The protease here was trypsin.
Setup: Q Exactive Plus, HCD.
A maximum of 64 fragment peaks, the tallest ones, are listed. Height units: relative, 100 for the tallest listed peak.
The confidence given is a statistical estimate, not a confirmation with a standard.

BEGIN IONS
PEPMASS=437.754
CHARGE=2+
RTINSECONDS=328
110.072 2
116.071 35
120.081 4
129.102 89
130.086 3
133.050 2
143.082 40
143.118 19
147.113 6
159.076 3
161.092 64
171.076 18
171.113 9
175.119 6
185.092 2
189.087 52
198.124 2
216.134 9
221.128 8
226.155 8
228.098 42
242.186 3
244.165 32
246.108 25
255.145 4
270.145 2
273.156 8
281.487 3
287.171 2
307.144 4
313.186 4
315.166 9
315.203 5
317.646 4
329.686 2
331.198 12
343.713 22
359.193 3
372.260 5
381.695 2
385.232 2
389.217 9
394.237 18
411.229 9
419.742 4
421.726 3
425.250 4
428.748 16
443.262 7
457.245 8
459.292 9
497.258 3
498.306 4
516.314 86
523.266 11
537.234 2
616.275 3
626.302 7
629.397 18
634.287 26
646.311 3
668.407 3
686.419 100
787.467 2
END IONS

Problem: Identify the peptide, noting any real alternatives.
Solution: STGLGSKPK
Est. probability: 99%
Close rivals: none in contention

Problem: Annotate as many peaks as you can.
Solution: {"147.113": "y1", "244.165": "y2", "372.260": "y3", "459.292": "y4", "516.314": "y5", "629.397": "y6", "315.203": "y6++", "686.419": "y7", "343.713": "y7++", "787.467": "y8", "394.237": "y8++", "189.087": "b2", "246.108": "b3", "359.193": "b4", "129.102": "y1-H2O", "130.086": "y1-NH3", "226.155": "y2-H2O", "498.306": "y5-H2O", "668.407": "y7-H2O", "385.232": "y8-H2O++", "171.076": "b2-H2O", "228.098": "b3-H2O", "161.092": "a2", "331.198": "a4", "428.748": "precursor-H2O++", "143.118": "internal-GL-CO", "159.076": "internal-TG", "171.113": "internal-GL", "198.124": "internal-SK-H2O", "216.134": "internal-SK", "255.145": "internal-GSK-H2O", "273.156": "internal-GSK", "313.186": "internal-SKP", "315.166": "internal-GLGS"}

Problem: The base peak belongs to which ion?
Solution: m/z 686.419 is labelled y7, which refers to the last 7 residues (GLGSKPK), charge 1+.

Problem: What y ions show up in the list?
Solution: y1, y2, y3, y4, y5, y6, y7 and y8.